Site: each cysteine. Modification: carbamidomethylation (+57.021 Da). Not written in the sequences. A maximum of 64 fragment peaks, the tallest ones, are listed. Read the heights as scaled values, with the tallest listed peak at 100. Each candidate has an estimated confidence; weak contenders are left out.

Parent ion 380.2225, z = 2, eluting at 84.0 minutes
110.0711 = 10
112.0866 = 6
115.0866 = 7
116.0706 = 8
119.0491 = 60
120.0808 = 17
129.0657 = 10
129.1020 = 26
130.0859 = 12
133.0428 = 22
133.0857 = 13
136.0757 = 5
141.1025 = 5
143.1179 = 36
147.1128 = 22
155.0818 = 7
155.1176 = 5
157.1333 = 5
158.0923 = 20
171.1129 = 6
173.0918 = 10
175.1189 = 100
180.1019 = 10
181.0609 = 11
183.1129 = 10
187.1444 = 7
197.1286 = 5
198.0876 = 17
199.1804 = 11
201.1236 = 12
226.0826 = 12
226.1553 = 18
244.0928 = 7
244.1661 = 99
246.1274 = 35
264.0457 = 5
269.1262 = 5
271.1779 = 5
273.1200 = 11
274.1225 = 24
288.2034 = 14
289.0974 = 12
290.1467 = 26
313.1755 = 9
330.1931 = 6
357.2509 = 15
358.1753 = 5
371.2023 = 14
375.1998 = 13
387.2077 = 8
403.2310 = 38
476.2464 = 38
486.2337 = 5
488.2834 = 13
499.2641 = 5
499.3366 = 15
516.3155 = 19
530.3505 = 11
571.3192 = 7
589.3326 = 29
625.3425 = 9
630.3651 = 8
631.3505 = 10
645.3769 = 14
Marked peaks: 175.12 [y1]; 476.25 [y4]; 143.12 [a2]; 589.33 [y5]; 158.09 [y1-NH3]; 375.20 [y3]; 571.32 [y5-H2O]; 112.09 [imm. R-NH3]; 171.11 [b2]; 358.18 [y3-NH3]
Interpretation: GLLTAER
ID confidence: very likely
Modified residues: none | Elemental formula: C32H58N10O11 | Mass error: +2.4 ppm | Bonds covered: 4 of 6 | From protein: Nicotinate-nucleotide pyrophosphorylase [carboxylating] (nadC, P9WJJ7) | Protein positions: 99-105 | Protein's organism: Mycobacterium tuberculosis | Precursor neutral mass: 758.430 Da | Residues the ladder does not order: G1-L2, A5-E6

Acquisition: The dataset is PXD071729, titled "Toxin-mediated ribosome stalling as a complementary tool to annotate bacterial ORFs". Sample source (organism): Mycobacterium tuberculosis H37Rv. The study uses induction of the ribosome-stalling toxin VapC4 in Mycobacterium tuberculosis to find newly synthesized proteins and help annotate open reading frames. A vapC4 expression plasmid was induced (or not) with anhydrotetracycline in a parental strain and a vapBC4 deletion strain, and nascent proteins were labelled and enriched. Proteins were subjected to digestion with trypsin. Data acquired on Orbitrap Eclipse.